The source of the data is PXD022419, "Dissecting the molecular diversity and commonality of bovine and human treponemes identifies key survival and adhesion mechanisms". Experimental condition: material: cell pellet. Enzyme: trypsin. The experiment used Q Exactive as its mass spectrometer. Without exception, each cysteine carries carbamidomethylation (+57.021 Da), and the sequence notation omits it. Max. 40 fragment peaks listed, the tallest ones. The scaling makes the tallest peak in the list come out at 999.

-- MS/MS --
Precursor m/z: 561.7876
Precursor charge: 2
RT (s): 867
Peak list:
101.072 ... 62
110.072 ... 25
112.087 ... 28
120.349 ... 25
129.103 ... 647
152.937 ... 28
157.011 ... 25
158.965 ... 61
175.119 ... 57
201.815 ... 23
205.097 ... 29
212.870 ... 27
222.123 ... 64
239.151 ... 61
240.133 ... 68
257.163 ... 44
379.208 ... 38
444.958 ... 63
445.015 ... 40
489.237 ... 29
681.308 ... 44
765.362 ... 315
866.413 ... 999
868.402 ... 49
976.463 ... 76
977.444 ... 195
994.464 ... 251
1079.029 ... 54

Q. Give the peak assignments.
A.
- 101.072: immonium Q
- 112.087: immonium R-NH3
- 175.119: y1
- 205.097: int. FG
- 239.151: b2-H2O
- 240.133: b2-NH3
- 257.163: b2
- 379.208: y3
- 765.362: y8
- 866.413: y9
- 976.463: y10-H2O
- 977.444: y10-NH3
- 994.464: y10

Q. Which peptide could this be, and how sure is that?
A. {"KQTGGSGQFGR": "99%"}

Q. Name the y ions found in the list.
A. y1, y3, y8, y9 and y10.

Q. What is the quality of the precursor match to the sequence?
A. The calculated m/z equals 561.7862; accordingly, the error equals +2.6 ppm.